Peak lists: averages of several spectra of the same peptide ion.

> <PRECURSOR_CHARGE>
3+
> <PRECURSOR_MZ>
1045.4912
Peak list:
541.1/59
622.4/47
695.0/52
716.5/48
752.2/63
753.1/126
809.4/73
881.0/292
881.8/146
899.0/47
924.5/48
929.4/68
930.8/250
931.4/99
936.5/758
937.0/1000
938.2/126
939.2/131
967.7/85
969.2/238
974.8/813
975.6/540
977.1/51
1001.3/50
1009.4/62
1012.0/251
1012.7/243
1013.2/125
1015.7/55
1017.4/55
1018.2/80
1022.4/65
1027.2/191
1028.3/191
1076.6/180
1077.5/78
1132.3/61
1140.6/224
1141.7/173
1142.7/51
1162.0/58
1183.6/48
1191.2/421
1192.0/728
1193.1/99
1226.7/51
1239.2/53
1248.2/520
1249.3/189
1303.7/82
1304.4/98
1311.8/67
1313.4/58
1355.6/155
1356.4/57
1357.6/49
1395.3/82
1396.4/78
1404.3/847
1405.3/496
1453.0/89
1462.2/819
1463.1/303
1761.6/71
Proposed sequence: LVDPSQLTEEFDGSLDYNHEEWIELR
Reliability: 99%
Theoretical neutral mass: 3133.4516 Da
Share of listed intensity explained: 40%
Backbone bonds with an ion: 9 of 25
From protein: Kalirin (Kalrn, P97924)
Residues: 144-169
Organism: Rattus norvegicus
Residues whose order the peaks leave open: L1-D3, S5-Q6, T8-E9, F11-D12, G13-D16, Y17-N18, H19-R26
Marked peaks:
  1404.3 y23^2
  974.8 y24^3 or y7
  936.5 y23^3
  1192.0 y19^2
  1248.2 y20^2
  881.0 y14^2
  1012.0 y16^2
  1012.7 b18^2
  1076.6 y17^2
  1355.6 y22^2
  1453.0 y24-H2O^2 or y24-NH3^2
  1395.3 y23-H2O^2
  929.4 y15-H2O^2
  1239.2 y20-H2O^2
  695.0 y10^2
  622.4 b6-H2O

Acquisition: The biological source of the sample is Rattus norvegicus. These are CID spectra. Low-resolution MS/MS; allow 0.5 m/z on fragment masses.